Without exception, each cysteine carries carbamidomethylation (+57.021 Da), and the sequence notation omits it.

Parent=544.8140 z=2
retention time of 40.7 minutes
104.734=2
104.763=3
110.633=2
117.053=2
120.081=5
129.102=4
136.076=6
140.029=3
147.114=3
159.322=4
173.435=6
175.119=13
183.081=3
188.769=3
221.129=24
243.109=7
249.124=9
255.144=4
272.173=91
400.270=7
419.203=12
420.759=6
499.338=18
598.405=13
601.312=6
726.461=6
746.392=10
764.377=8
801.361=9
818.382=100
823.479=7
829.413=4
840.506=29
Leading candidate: TFNQVVKPR [0.99]
Modifications: none | Molecular formula: C49H81N15O13 | Precursor mass error: -0.3 ppm | Cleavages seen: 7 of 8 | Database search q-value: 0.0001 | Protein's organism: Homo sapiens | Observed mass: 1087.613 Da | Order not fixed by the main ion series: T1-F2
Peak assignments:
y2 272.173
y7 840.506
a2 221.129
y4 499.338
y1 175.119
y5 598.405
b2 249.124
internal NQ 243.109
y7-NH3 823.479
y3 400.270
y6 726.461
y7++ 420.759
imm(F) 120.081
y2-NH3 255.144

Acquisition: The sample analysed here came from Homo sapiens. GFP-Trap pull-down of eYFP-ATZ from cross-linked Huh7.5 lysates; on-bead reduction, alkylation (chloroacetamide) and trypsin digestion; C18 desalting; nanoLC (PepMap C18 50 cm, 180 min) with DDA CID on Orbitrap Fusion or Q Exactive HF. Recorded for this sample: strain: Huh7.5; material: hepatoma cells; treatment: transfected with eYFP-ATZ; extract: GFP-Trap pull-down of eYFP-ATZ. The proteins were cleaved with trypsin. The peptide ions were fragmented by HCD.